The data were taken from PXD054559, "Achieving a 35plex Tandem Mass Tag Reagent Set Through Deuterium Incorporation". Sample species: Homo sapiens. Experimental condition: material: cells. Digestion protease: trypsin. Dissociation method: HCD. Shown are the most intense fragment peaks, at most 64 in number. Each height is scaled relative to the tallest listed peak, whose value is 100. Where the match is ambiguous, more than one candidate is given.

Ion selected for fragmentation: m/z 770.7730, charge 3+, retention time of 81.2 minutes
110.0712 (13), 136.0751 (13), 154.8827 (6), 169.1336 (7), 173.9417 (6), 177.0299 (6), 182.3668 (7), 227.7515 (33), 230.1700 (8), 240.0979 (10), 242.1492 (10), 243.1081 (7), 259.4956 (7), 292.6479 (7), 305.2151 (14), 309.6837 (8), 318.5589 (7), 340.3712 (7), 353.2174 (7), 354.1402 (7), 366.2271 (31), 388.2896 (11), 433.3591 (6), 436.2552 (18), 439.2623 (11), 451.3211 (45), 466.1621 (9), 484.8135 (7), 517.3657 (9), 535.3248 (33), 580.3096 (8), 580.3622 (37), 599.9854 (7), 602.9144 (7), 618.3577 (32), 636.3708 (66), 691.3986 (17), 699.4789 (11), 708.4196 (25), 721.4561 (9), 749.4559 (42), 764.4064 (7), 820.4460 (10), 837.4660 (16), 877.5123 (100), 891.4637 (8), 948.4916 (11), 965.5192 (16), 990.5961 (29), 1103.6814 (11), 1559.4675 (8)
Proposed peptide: [+304.2071]-MVTLQLLNQQEQEK[+304.2071] (confident, 99%)
PTMs: a TMTpro tag on the N-terminus and a TMTpro tag on K14
Elemental formula: C88[13C]14H174N22[15N]4O31S
Calculated monoisotopic mass: 2309.2910 Da
Precursor error: +2.7 ppm
Explained intensity: 63%
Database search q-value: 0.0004
Source protein: FK506-binding protein 15 (FKBP15, Q5T1M5)
Position in protein: 923-936
Species: Homo sapiens
Precursor neutral mass: 2309.297 Da
Fragment ions: 242.1492 internal-LQ; 243.1081 internal-NQ; 305.2151 cleaved tag; 436.2552 b1; 451.3211 y1; 535.3248 b2; 580.3622 y2; 618.3577 b3-18; 636.3708 b3; 691.3986 y3-17; 708.4196 y3; 721.4561 a4; 749.4559 b4; 837.4660 y4; 877.5123 b5; 948.4916 y5-17; 965.5192 y5; 990.5961 b6; 1103.6814 b7